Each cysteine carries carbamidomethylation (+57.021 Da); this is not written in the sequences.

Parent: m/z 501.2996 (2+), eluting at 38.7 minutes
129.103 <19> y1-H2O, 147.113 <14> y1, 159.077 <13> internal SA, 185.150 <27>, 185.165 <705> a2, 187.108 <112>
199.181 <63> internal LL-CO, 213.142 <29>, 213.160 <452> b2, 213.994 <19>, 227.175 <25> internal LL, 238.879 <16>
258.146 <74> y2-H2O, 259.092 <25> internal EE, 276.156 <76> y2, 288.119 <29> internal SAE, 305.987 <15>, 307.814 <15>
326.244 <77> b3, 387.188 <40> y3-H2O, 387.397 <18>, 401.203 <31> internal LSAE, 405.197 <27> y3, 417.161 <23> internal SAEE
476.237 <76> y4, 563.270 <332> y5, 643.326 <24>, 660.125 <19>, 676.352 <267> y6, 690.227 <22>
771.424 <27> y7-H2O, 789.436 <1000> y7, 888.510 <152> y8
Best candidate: IVLLSAEEK
ID confidence: near certain
Chemical formula: C45H80N10O15
Theoretical neutral mass: 1000.5805 Da
Share of listed intensity explained: 92%
Protein match: B-lymphocyte antigen CD20 (MS4A1, P11836)
Protein positions: 227-235

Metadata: The origin of the sample is Homo sapiens. The technique used to fragment the peptides was HCD.